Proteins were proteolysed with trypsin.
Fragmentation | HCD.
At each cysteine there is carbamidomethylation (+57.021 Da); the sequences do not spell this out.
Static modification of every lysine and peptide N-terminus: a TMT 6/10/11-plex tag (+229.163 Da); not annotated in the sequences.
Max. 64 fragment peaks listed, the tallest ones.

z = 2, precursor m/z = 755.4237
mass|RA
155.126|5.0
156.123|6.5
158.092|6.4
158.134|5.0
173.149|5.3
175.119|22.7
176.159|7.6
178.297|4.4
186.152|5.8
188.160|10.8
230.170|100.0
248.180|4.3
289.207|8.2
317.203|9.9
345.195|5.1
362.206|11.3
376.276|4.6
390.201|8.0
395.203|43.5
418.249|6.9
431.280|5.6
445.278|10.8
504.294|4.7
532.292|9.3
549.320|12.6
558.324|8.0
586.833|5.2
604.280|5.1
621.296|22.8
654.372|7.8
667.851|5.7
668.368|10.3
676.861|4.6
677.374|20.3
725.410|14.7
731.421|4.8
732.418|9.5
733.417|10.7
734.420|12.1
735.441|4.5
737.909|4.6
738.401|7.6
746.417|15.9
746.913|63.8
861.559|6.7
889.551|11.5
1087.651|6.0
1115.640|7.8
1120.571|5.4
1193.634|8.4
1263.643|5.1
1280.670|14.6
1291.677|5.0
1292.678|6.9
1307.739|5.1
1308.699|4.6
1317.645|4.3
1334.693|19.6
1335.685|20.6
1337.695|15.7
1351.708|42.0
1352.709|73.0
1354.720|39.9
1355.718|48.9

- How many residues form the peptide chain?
  9 amino acid residues.

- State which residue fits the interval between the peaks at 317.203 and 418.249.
  It works out to 101.046, which fits threonine (T) (residue mass 101.048).

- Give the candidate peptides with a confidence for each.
  STNKPEGYR
Confidence in the match: 98%
Other contenders: n/a

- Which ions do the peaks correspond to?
  cleaved tag (230.170) | precursor-NH3(2+) (746.913) | y3 (395.203) | y5 (621.296) | y1 (175.119) | precursor-H2O(2+) (746.417) | b6-H2O(2+) (549.320) | b4 (889.551) | b4(2+) (445.278) | b8(2+) (668.368) | b1 (317.203) | b3 (532.292) | y8 (1193.634) | a1 (289.207) | b6(2+) (558.324) | b6 (1115.640) | b2 (418.249) | a4 (861.559) | y1-NH3 (158.092) | a6 (1087.651) | b7(2+) (586.833) | y5-NH3 (604.280) | a3 (504.294)

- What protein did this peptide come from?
  FAS-associated factor 2 (FAF2, Q96CS3, Homo sapiens), residues 212 to 220; it is shared, with other genes numbering 1.

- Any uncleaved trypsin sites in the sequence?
  No missed cleavages.